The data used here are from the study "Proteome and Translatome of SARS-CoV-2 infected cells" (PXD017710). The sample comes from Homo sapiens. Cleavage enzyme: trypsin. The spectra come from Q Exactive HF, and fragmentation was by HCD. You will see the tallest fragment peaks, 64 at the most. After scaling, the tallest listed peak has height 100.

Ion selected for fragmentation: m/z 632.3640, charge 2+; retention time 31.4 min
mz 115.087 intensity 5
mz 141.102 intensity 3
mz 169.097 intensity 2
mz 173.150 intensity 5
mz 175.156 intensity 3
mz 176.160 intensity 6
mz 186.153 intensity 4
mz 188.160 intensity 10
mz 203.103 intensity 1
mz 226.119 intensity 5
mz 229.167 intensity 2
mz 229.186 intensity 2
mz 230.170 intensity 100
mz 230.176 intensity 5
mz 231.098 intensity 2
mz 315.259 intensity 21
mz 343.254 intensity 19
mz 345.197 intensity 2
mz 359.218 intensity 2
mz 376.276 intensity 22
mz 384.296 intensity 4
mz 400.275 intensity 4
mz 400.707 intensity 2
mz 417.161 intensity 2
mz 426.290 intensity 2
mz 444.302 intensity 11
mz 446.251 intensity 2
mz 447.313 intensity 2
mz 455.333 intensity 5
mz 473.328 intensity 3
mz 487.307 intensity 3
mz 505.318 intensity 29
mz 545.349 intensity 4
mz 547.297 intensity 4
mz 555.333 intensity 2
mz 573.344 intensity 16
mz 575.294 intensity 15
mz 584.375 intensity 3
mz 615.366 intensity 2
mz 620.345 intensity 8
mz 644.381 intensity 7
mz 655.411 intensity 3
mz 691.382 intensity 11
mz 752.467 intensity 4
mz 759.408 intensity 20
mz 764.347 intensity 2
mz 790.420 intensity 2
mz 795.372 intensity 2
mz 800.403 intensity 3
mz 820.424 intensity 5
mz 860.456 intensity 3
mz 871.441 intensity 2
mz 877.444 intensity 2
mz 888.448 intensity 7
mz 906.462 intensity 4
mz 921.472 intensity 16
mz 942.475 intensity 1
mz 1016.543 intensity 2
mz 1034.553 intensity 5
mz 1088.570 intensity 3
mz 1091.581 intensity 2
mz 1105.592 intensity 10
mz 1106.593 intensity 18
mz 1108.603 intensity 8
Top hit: (tmt)-ITEADEK(tmt) - 99%
Modifications: a TMT 6/10/11-plex tag on the N-terminus and a TMT 6/10/11-plex tag on K7 | Elemental formula: C49[13C]8H96N10[15N]2O19 | Share of listed intensity explained: 64% | Cleavages seen: 6 of 6 | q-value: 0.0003
Ion assignments: 376.276 -> y1 | 505.318 -> y2 | 620.345 -> y3 | 691.382 -> y4 | 820.424 -> y5 | 921.472 -> y6 | 343.254 -> b1 | 444.302 -> b2 | 573.344 -> b3 | 644.381 -> b4 | 759.408 -> b5 | 888.448 -> b6 | 487.307 -> y2-H2O | 426.290 -> b2-H2O | 555.333 -> b3-H2O | 315.259 -> a1 | 545.349 -> a3 | 860.456 -> a6 | 203.103 -> int TE-CO | 231.098 -> int TE | 417.161 -> int TEAD | 230.170 -> tag ion